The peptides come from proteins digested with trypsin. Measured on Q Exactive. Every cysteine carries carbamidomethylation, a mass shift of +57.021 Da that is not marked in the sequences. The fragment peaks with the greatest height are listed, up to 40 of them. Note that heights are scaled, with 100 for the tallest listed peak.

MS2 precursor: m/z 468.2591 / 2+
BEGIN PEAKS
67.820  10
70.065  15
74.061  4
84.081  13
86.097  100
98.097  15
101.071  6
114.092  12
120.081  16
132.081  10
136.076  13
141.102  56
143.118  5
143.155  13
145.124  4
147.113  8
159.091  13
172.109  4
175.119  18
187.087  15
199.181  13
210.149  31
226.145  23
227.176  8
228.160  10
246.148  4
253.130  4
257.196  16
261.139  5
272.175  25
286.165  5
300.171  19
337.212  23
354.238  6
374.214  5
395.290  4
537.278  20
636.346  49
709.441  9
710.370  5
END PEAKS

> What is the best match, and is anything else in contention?
- LWVYQAR (confidence 0.98)

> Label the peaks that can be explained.
86.097 = imm L/I, 636.346 = y5, 272.175 = a2, 537.278 = y4, 300.171 = b2, 175.119 = y1, 159.091 = imm W, 136.076 = imm Y, 101.071 = imm Q, 374.214 = y3

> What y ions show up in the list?
y1, y3, y4 and y5.

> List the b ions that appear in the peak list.
b2.

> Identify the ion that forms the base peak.
For m/z 86.097, the assignment is imm L/I: the immonium ion of leucine or isoleucine.

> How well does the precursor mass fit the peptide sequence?
The theoretical m/z is 468.2585, which gives an error of +1.2 ppm.